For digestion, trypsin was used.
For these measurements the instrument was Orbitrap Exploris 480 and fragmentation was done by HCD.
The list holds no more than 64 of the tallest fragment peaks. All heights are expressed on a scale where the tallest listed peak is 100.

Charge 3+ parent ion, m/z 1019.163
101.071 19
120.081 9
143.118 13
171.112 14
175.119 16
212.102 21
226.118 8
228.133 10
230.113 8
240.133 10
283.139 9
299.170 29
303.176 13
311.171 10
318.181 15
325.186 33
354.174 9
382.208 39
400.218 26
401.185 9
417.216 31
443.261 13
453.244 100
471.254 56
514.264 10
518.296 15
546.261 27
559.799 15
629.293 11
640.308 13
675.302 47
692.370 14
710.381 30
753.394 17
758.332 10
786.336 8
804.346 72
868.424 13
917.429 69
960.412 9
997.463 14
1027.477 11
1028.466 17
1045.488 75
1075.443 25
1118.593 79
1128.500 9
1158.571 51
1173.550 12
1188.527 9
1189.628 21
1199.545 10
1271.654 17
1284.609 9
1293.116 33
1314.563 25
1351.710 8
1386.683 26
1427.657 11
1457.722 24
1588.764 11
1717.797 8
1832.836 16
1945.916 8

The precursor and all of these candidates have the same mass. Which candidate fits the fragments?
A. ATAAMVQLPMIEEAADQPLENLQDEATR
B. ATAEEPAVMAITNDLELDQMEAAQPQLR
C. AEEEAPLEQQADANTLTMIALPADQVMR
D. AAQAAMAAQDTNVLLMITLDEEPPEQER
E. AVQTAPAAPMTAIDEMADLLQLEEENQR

E, AVQTAPAAPMTAIDEMADLLQLEEENQR. Count of matched b and y ions: 1 for A, 1 for B, 3 for C, 2 for D and 23 for E.

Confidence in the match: 99%
Peak assignments:
immonium Q: 101.071
a(2): 143.118
b(2): 171.112
y(1): 175.119
int. QT-H2O: 212.102
int. VQ: 228.133
int. QT: 230.113
int. APA: 240.133
b(3): 299.170
y(2): 303.176
int. APAA: 311.171
b(4)-H2O: 382.208
b(4): 400.218
int. APMT: 401.185
y(3): 417.216
a(5): 443.261
b(5)-H2O: 453.244
b(5): 471.254
y(4): 546.261
int. PMTAID: 629.293
y(5): 675.302
b(8)-H2O: 692.370
b(8): 710.381
y(6)-H2O: 786.336
y(6): 804.346
y(7): 917.429
y(8)-H2O: 1027.477
y(8)-NH3: 1028.466
y(8): 1045.488
y(9): 1158.571
y(20)^2: 1173.550
y(10): 1271.654
y(23)-NH3^2: 1284.609
y(23)^2: 1293.116
y(11): 1386.683
y(12): 1457.722
y(13): 1588.764
y(14): 1717.797
y(15): 1832.836
y(16): 1945.916